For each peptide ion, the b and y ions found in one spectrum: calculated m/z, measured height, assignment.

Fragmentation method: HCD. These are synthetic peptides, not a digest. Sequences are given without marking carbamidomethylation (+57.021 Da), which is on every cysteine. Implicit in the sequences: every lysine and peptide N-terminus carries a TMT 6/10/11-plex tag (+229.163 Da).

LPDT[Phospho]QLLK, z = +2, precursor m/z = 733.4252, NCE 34
343.25/100 "b1"
376.28/44 "y1"
489.36/19 "y2"
555.33/28 "b3"
562.30/5 "y7(2+)"
602.44/10 "y3"
730.50/21 "y4"
911.52/4 "y5"
1090.57/3 "b7"
1123.60/13 "y7"

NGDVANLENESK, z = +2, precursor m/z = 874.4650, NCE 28
344.21/22 "b1"
376.28/20 "y1"
401.23/8 "b2"
463.31/42 "y2"
516.26/100 "b3"
592.35/10 "y3"
615.33/26 "b4"
686.37/20 "b5"
706.39/24 "y4"
800.41/17 "b6"
835.44/17 "y5"
913.49/12 "b7"
948.52/10 "y6"
1042.54/13 "b8"
1062.56/12 "y7"
1133.60/15 "y8"
1156.58/4 "b9"
1232.67/27 "y9"
1285.62/10 "b10"
1347.70/2 "y10"
1372.65/3 "b11"
1404.72/5 "y11"

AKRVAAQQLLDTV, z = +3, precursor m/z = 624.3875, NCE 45
118.09/23 "y1"
219.13/40 "y2"
301.21/4 "b1"
329.74/1 "b2(2+)"
407.79/10 "b3(2+)"
457.32/4 "b4(2+)"
492.84/10 "b5(2+)"
528.36/25 "b6(2+)"
592.39/100 "b7(2+)"
656.42/92 "b8(2+)"
658.47/2 "b2"
712.96/15 "b9(2+)"
769.50/3 "b10(2+)"
827.01/11 "b11(2+)"
1055.71/2 "b6"
1183.77/4 "b7"
1311.83/2 "b8"
1424.91/1 "b9"

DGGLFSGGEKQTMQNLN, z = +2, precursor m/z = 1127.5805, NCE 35
133.06/3 "y1"
345.20/100 "b1"
402.22/15 "b2"
459.24/41 "b3"
488.25/2 "y4"
572.32/51 "b4"
703.89/23 "b10(2+)"
719.39/31 "b5"
767.92/37 "b11(2+)"
806.42/17 "b6"
818.44/44 "b12(2+)"
863.45/9 "b7"
883.96/31 "b13(2+)"
920.47/9 "b8"
947.99/54 "b14(2+)"
1005.01/87 "b15(2+)"
1049.51/21 "b9"
1061.55/26 "b16(2+)"
1205.65/5 "y8"
1406.77/5 "b10"
1448.74/6 "y11"
1535.77/4 "y12"

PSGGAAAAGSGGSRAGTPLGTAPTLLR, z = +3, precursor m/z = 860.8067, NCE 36
175.12/100 "y1"
288.20/10 "y2"
401.29/7 "y3"
414.26/17 "b2"
471.28/7 "b3"
519.82/10 "y10(2+)"
528.30/10 "b4"
599.34/17 "b5"
599.39/13 "y5"
657.34/33 "b14(2+)"
670.37/33 "b6"
692.86/7 "b15(2+)"
712.42/3 "y14(2+)"
721.37/10 "b16(2+)"
741.41/40 "b7"
771.89/37 "b17(2+)"
784.45/7 "y16(2+)"
812.45/30 "b8"
812.96/7 "y17(2+)"
869.47/13 "b9"
876.96/17 "b19(2+)"
884.99/13 "y19(2+)"
905.47/20 "b20(2+)"
920.51/13 "y20(2+)"
941.58/10 "y9"
956.00/53 "b21(2+)"
956.50/60 "b10"
991.52/83 "b22(2+)"
1013.52/10 "b11"
1027.06/10 "y23(2+)"
1038.63/77 "y10"
1055.57/17 "y24(2+)"
1070.54/7 "b12"
1084.08/33 "y25(2+)"
1090.57/30 "b24(2+)"
1127.60/33 "y26(2+)"
1139.68/7 "y11"
1147.11/27 "b25(2+)"
1157.57/7 "b13"
1196.70/30 "y12"
1203.65/63 "b26(2+)"
1267.74/30 "y13"
1313.68/7 "b14"
1752.92/3 "b19"

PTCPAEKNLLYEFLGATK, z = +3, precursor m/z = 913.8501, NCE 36
327.22/2 "b1"
376.28/45 "y1"
428.27/16 "b2"
477.32/39 "y2"
548.36/23 "y3"
588.30/29 "b3"
605.38/100 "y4"
621.85/14 "b7(2+)"
678.87/54 "b8(2+)"
685.35/2 "b4"
718.47/45 "y5"
735.41/82 "b9(2+)"
756.39/7 "b5"
791.96/78 "b10(2+)"
865.53/52 "y6"
873.49/48 "b11(2+)"
885.43/15 "b6"
928.06/13 "y12(2+)"
938.01/73 "b12(2+)"
992.58/3 "y13(2+)"
994.58/38 "y7"
1011.54/46 "b13(2+)"
1068.08/28 "b14(2+)"
1076.62/30 "y15(2+)"
1096.59/15 "b15(2+)"
1132.11/9 "b16(2+)"
1156.64/13 "y16(2+)"
1157.64/57 "y8"
1182.64/6 "b17(2+)"
1207.16/4 "y17(2+)"
1242.69/3 "b7"
1270.72/28 "y9"
1356.73/5 "b8"
1383.81/7 "y10"
1469.82/5 "b9"
1497.85/7 "y11"
1582.90/4 "b10"

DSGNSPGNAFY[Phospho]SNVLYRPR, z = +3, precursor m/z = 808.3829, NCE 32
175.12/18 "y1"
214.64/9 "y3(2+)"
272.17/72 "y2"
296.17/40 "y4(2+)"
345.20/29 "b1"
352.71/95 "y5(2+)"
402.25/22 "y6(2+)"
428.27/25 "y3"
432.23/9 "b2"
459.27/27 "y7(2+)"
489.25/9 "b3"
502.79/61 "y8(2+)"
591.34/20 "y4"
603.29/39 "b4"
624.30/10 "y9(2+)"
690.33/100 "b5"
697.83/21 "y10(2+)"
704.42/31 "y5"
733.35/17 "y11(2+)"
790.37/9 "y12(2+)"
818.89/11 "y13(2+)"
844.40/23 "b7"
867.41/35 "y14(2+)"
910.93/6 "y15(2+)"
917.53/3 "y7"
958.44/26 "b8"
967.95/2 "y16(2+)"
996.46/2 "y17(2+)"
1004.56/11 "y8"
1029.48/29 "b9"
1039.98/9 "y18(2+)"
1076.49/21 "b17(2+)"
1125.01/6 "b18(2+)"
1176.55/11 "b10"
1247.59/18 "y9"
1394.66/11 "y10"
1419.58/5 "b11"
1465.70/5 "y11"
1620.65/3 "b13"
1636.76/3 "y13"
1719.72/6 "b14"

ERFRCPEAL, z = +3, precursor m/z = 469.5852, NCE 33
132.10/100 "y1"
203.14/36 "y2"
258.16/19 "b2(2+)"
409.75/21 "b4(2+)"
429.23/19 "y4"
489.76/11 "b5(2+)"
524.77/13 "y8(2+)"
538.29/9 "b6(2+)"
602.81/55 "b7(2+)"
638.33/28 "b8(2+)"
892.43/6 "y7"

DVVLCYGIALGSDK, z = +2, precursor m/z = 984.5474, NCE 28
345.20/31 "b1"
376.28/100 "y1"
444.27/41 "b2"
491.30/9 "y2"
543.33/70 "b3"
578.33/10 "y3"
635.36/53 "y4"
656.42/58 "b4"
748.44/35 "y5"
816.45/34 "b5"
819.48/53 "y6"
932.56/13 "y7"
979.51/32 "b6"
989.58/43 "y8"
1036.53/13 "b7"
1149.62/24 "b8"
1152.65/20 "y9"
1220.65/15 "b9"
1312.68/25 "y10"
1333.74/13 "b10"
1425.76/17 "y11"
1524.83/9 "y12"
1592.82/8 "b13"
1623.90/5 "y13"

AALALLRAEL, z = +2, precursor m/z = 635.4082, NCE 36
132.10/8 "y1"
301.21/41 "b1"
372.24/46 "b2"
469.82/65 "b7(2+)"
485.33/32 "b3"
556.37/93 "b4"
569.86/59 "b9(2+)"
669.45/100 "b5"
714.45/14 "y6"
782.53/29 "b6"
785.49/31 "y7"
898.57/19 "y8"
969.61/42 "y9"

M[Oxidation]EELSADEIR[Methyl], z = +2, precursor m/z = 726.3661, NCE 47
189.13/100 "y1"
302.22/76 "y2"
377.21/4 "b1"
431.26/45 "y3"
506.25/2 "b2"
546.29/4 "y4"
617.33/6 "y5"
635.29/4 "b3"
704.36/5 "y6"
748.37/2 "b4"
817.44/6 "y7"
946.48/4 "y8"
1075.53/3 "y9"

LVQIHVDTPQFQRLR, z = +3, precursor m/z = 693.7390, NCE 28
175.12/17 "y1"
288.20/4 "y2"
343.25/12 "b1"
410.77/26 "b5(2+)"
442.32/10 "b2"
460.30/5 "b6(2+)"
472.77/13 "y7(2+)"
517.81/21 "b7(2+)"
523.30/100 "y8(2+)"
568.34/5 "b8(2+)"
570.38/29 "b3"
580.81/3 "y9(2+)"
630.35/4 "y10(2+)"
680.89/1 "b10(2+)"
683.47/38 "b4"
698.88/7 "y11(2+)"
719.43/2 "y5"
755.42/4 "y12(2+)"
819.45/6 "y13(2+)"
820.52/8 "b5"
847.49/2 "y6"
868.98/10 "y14(2+)"
896.51/8 "b13(2+)"
919.59/4 "b6"
944.54/10 "y7"
953.05/10 "b14(2+)"
1034.62/37 "b7"
1045.59/11 "y8"
1135.67/2 "b8"
1160.62/6 "y9"
1232.72/2 "b9"
1259.69/3 "y10"
1396.74/1 "y11"

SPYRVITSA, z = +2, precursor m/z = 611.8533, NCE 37
177.09/33 "y2"
278.13/14 "y3"
317.20/100 "b1"
367.21/60 "b4(2+)"
414.26/5 "b2"
416.75/14 "b5(2+)"
473.29/19 "b6(2+)"
523.81/21 "b7(2+)"
567.33/30 "b8(2+)"
577.32/23 "b3"
646.39/5 "y6"
733.42/2 "b4"
809.45/5 "y7"
906.50/77 "y8"
945.57/7 "b6"
1046.62/2 "b7"

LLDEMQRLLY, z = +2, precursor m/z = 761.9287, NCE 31
343.25/38 "b1"
456.34/15 "b2"
558.31/60 "b7(2+)"
571.37/80 "b3"
614.85/29 "b8(2+)"
671.39/77 "b9(2+)"
700.41/38 "b4"
823.45/19 "y6"
831.45/20 "b5"
952.49/100 "y7"
959.51/10 "b6"
1067.52/34 "y8"
1180.60/63 "y9"